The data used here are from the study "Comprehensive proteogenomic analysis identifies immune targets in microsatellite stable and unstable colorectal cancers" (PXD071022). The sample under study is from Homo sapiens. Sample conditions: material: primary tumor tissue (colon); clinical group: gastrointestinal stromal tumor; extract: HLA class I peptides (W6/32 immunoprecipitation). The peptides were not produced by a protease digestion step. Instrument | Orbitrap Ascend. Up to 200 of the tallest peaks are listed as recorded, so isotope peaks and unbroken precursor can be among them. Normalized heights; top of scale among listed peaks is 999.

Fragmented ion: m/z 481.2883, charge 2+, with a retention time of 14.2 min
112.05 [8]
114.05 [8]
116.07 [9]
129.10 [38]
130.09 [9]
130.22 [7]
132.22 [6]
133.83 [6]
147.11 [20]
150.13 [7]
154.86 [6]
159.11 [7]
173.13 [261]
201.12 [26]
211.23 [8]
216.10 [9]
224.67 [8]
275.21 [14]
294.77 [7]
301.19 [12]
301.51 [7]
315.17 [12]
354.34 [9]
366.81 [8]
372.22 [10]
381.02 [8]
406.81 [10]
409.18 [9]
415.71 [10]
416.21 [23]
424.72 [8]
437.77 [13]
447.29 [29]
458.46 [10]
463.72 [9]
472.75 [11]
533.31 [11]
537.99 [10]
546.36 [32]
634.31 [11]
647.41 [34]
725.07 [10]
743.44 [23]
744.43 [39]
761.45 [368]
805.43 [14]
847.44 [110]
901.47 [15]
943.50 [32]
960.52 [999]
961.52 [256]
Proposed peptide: ISNTKSLAK
Confidence in the match: 95%
Modified residues: none
Precursor error: +1.7 ppm
Matched intensity: 34%
Cleavages seen: 5 of 8
Matched peaks:
129.10,y1-H2O
130.09,y1-NH3
147.11,y1
173.13,a2
201.12,b2
315.17,b3
372.22,y7-H2O²⁺
416.21,b4
546.36,y5
647.41,y6
743.44,y7-H2O
744.43,b7
761.45,y7